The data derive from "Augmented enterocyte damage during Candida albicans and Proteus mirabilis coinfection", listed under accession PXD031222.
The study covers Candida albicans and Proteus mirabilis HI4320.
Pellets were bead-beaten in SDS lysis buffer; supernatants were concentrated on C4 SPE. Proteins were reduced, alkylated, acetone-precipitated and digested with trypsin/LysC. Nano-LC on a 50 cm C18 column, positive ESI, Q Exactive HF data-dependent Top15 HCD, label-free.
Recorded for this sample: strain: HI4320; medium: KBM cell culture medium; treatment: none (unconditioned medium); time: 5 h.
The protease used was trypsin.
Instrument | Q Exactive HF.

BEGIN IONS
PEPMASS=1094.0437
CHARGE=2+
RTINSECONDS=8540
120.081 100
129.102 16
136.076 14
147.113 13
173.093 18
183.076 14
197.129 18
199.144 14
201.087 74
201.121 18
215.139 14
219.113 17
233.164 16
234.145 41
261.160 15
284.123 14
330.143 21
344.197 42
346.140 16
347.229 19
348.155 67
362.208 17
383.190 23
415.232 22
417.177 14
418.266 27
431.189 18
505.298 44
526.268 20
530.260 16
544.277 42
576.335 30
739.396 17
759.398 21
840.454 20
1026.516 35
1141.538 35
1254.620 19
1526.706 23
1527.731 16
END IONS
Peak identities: imm(F) 120.08, b2 201.09, b3 348.16, y5 505.30, b5-H2O 544.28, internal FLT-H2O 344.20, y2 234.15, y11 1141.54, y10 1026.52, y6 576.34, y4 418.27, b3-H2O 330.14, y8 840.45, y3 347.23, y12 1254.62, internal LT-H2O 197.13, internal TV 201.12, a2 173.09, internal AF 219.11, internal FLT 362.21, y7 739.40, y1-H2O 129.10, internal FL-CO 233.16, internal FL 261.16, b2-H2O 183.08, internal LT 215.14, imm(Y) 136.08, y1 147.11
Proposed sequence: EAFLTVSGQLN[Deamidated]GETYASALSK (99%)
Modified residues: deamidation on N11; Calculated monoisotopic mass: 2186.0743 Da; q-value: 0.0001; Protein: Asparagine--tRNA ligase (asnS, B4EVB9); Position in protein: 205-225; Species: Proteus mirabilis